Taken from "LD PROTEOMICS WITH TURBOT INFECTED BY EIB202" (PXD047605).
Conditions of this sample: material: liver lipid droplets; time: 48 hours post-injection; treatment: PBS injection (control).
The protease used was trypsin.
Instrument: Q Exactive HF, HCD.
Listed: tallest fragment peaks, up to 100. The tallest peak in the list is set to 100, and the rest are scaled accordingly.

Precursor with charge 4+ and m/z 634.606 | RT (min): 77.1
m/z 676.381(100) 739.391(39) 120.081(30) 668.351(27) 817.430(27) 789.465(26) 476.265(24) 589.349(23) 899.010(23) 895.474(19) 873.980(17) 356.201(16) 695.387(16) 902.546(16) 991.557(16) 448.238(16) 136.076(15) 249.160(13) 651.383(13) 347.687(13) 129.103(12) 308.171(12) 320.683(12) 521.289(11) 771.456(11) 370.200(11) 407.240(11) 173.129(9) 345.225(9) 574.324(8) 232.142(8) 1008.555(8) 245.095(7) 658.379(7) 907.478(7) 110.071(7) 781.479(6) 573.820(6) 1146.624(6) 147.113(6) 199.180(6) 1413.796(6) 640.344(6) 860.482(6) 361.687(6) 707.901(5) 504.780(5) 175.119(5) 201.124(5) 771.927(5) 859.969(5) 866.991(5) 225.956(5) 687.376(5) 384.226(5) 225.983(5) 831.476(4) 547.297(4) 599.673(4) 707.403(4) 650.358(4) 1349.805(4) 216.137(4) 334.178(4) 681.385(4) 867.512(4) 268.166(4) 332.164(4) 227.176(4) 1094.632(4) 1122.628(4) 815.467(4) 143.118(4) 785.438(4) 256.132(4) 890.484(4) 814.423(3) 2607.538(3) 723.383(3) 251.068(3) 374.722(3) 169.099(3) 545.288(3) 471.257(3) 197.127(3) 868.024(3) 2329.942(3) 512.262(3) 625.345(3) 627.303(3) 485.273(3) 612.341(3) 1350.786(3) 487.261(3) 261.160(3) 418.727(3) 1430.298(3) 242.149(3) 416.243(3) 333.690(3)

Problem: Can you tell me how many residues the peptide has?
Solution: The peptide is 24 residues long.

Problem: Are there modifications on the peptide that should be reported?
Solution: Yes, the peptide bears oxidation on M16.

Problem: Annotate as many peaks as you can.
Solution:
mz,ion
175.119,y1
232.142,y2
345.225,y3
476.265,y4
589.349,y5
676.381,y6
789.465,y7
902.546,y8
1146.624,y10
573.820,y10^2
1413.796,y13
707.403,y13^2
771.456,y14^2
899.010,y17^2
599.673,y17^3
308.171,b3
407.240,b4
521.289,b5
668.351,b6
739.391,b7
370.200,b7^2
418.727,b8^2
907.478,b9
695.387,b14^2
817.430,b16^2
545.288,b16^3
873.980,b17^2
687.376,b20^3
658.379,y6-H2O
650.358,y12-NH3^2
1349.805,y13-CH4SO
361.687,b7-NH3^2
143.118,a2
169.099,int. AP
173.129,int. LS-CO
199.180,int. IL-CO
201.124,int. LS
216.137,int. SK
227.176,int. IL
245.095,int. PM[Oxidation]
256.132,int. PAS
268.166,int. PGL
332.164,int. SIM
384.226,int. PASK
110.071,imm. H
120.081,imm. F
574.324,y10^2 isotope
707.901,y13^2 isotope

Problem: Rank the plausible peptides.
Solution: GLHVNFAPASKPGLPM[Oxidation]ILSIMLGR
Estimated probability: 99%

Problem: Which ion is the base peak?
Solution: The ion y6 accounts for m/z 676.381: the last 6 residues (SIMLGR), charge 1+.

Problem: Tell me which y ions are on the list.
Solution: y1, y2, y3, y4, y5, y6, y7, y8, y10, y13, y14 and y17.

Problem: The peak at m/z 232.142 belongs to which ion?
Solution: The ion at m/z 232.142 is y2, corresponding to the last 2 residues (GR), charge 1+.

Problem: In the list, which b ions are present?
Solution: b3, b4, b5, b6, b7, b8, b9, b14, b16, b17 and b20.